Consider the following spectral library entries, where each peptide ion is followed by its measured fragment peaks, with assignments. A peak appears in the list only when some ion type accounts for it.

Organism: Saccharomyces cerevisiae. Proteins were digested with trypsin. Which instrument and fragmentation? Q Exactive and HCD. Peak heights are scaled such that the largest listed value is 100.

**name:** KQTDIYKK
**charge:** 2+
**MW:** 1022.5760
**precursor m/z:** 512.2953
Product m/z | Intensity | Ion
----- | ----- | -----
84.045 | 5 | Q-NH3 immonium
84.082 | 69 | K-NH3 immonium
86.097 | 44 | L/I immonium
88.040 | 9 | D immonium
101.072 | 5 | Q immonium
101.108 | 6 | a1
129.103 | 100 | y1-H2O
130.087 | 16 | y1-NH3
136.076 | 4 | Y immonium
147.113 | 37 | y1
239.150 | 5 | b2-H2O
240.135 | 8 | b2-NH3
275.208 | 9 | y2
473.236 | 5 | b4
503.784 | 22 | precursor-NH3++
551.358 | 5 | y4
586.320 | 4 | b5
749.382 | 9 | b6
767.429 | 16 | y6
877.480 | 8 | b7
878.469 | 9 | y7-NH3
895.488 | 14 | y7
Chance of being right: 0.99

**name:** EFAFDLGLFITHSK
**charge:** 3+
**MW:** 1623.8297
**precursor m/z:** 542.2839
Product m/z | Intensity | Ion
----- | ----- | -----
120.081 | 100 | F immonium
129.102 | 4 | y1-H2O
130.086 | 5 | y1-NH3
143.118 | 5 | int. LG-CO
147.113 | 3 | y1
171.113 | 6 | int. LG
191.118 | 24 | int. FA-CO
201.124 | 17 | int. DL-CO
219.113 | 12 | int. FA
229.119 | 5 | int. DL
234.145 | 8 | y2
235.107 | 4 | int. FD-CO
239.114 | 5 | int. TH
249.124 | 25 | a2
259.107 | 10 | b2-H2O
263.103 | 12 | int. FD
277.118 | 6 | b2
286.141 | 14 | int. DLG
330.145 | 5 | b3-H2O
334.141 | 20 | int. AFD
366.707 | 8 | y6++
371.203 | 13 | y3
376.185 | 4 | int. FDL
399.226 | 4 | int. DLGL
423.247 | 3 | y7++
451.759 | 4 | y8++
454.242 | 5 | y4-H2O
472.252 | 28 | y4
508.302 | 15 | y9++
565.815 | 12 | y10++
585.336 | 23 | y5
592.236 | 4 | b5-H2O
639.352 | 8 | y11++
639.849 | 8 | y11++ isotope
674.868 | 5 | y12++
714.399 | 4 | y6-H2O
732.405 | 47 | y6
845.491 | 10 | y7
884.502 | 3 | y8-H2O
902.513 | 38 | y8
1015.595 | 8 | y9
1130.628 | 11 | y10
Chance of being right: 0.99

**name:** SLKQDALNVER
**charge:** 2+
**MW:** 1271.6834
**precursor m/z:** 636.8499
Product m/z | Intensity | Ion
----- | ----- | -----
101.108 | 10 | K immonium
102.055 | 15 | E immonium
173.128 | 31 | a2
175.119 | 23 | y1
201.123 | 13 | b2
439.270 | 13 | b4-H2O
457.277 | 13 | b4
517.271 | 14 | y4
528.272 | 11 | y9-NH3++
536.793 | 100 | y9++
572.315 | 24 | b5
628.337 | 28 | precursor-NH3++
701.395 | 31 | y6
816.423 | 46 | y7
944.483 | 67 | y8
Chance of being right: 0.99

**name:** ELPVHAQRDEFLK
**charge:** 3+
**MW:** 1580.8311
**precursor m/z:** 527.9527
Product m/z | Intensity | Ion
----- | ----- | -----
110.072 | 24 | H immonium
120.081 | 37 | F immonium
129.103 | 92 | y1-H2O
130.086 | 30 | y1-NH3
147.113 | 49 | y1
204.135 | 9 | y3++
215.139 | 100 | a2
225.123 | 8 | b2-H2O
243.134 | 10 | b2
260.197 | 11 | y2
447.243 | 80 | y11+++
503.772 | 27 | y8++
521.948 | 52 | precursor-H2O+++
572.300 | 65 | y9++
621.838 | 13 | y10++
622.341 | 15 | y10++ isotope
652.824 | 15 | b11-H2O++
670.360 | 99 | y11++
Chance of being right: 0.99